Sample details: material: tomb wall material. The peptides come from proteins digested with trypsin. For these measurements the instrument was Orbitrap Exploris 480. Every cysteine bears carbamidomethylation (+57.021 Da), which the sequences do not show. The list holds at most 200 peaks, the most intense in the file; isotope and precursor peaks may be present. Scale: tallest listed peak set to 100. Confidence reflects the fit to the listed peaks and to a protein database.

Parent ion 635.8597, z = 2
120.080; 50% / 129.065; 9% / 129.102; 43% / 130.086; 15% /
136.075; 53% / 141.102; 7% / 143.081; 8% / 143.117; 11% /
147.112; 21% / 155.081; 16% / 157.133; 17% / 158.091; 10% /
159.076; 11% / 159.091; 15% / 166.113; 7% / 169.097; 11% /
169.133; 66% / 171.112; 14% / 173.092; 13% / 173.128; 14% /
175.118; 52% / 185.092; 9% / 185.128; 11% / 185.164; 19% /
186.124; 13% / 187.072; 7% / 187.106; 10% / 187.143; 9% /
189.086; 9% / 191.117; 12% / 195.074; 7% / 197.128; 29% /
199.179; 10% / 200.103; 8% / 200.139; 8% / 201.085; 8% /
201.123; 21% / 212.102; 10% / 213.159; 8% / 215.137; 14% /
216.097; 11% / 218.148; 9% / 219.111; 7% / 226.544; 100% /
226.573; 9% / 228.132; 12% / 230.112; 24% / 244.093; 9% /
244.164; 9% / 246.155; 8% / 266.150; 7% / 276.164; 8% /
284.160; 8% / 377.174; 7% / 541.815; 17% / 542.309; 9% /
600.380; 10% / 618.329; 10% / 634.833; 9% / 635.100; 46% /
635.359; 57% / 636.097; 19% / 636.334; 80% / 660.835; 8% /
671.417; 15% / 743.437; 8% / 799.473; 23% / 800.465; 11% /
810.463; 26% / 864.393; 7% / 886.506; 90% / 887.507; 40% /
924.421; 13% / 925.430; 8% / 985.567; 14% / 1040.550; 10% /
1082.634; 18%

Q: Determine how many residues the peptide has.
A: Residue count: 14.

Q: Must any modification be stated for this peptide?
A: No modification to report.

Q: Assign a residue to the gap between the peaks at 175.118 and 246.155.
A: The separation is 71.037, consistent with alanine (A) at residue mass 71.037.

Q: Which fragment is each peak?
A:
175.118: y(1) +R
246.155: y(2) +A
600.380: y(6)
671.417: y(7) +A
799.473: y(9) +GA
886.506: y(10) +S
985.567: y(11) +V
1082.634: y(12) +P
541.815: y(12)²⁺
189.086: b(2) +ST
158.091: y(1)-NH3
200.103: internal GAA
216.097: internal SGA
266.150: internal PVS-H2O
284.160: internal PVS
887.507: y(10) 13C

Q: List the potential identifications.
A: STPVSGAAAALVAR
Match confidence: secure

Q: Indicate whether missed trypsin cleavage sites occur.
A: No, none.

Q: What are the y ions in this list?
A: y1, y2, y6, y7, y9, y10, y11 and y12.

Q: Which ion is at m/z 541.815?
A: Peak at m/z 541.815, assigned y(12)²⁺: the last 12 residues (PVSGAAAALVAR), charge 2+.

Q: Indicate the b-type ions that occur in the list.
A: b2.